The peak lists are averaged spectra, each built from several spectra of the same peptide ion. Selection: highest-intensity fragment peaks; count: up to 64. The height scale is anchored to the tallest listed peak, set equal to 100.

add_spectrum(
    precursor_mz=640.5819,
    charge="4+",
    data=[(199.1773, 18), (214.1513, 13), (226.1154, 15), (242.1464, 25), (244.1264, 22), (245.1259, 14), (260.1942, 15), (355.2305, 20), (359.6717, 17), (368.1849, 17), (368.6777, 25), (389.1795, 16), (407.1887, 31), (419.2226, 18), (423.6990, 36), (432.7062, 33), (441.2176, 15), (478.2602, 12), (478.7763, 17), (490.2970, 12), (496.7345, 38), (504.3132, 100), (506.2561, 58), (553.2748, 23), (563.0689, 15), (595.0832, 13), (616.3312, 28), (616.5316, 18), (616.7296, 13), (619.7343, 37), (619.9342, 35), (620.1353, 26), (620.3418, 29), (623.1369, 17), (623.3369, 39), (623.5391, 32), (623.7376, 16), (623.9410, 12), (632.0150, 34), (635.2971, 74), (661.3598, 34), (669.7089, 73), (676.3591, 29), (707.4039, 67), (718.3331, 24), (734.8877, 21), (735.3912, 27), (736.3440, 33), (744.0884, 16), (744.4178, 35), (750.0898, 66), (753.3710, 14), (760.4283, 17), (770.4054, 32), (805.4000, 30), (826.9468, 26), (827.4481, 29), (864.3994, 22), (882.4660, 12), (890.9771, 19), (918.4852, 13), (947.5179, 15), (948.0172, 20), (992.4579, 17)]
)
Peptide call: VEFNIISGTSMSC(cam)PHVSGLAALLR (60%) / FSQSLRGMIIRHPDMFYVSFK (15%)
Labelled peaks (first sequence): no assignments

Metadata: The specimen is from Zea mays. Ions fragmented via CID.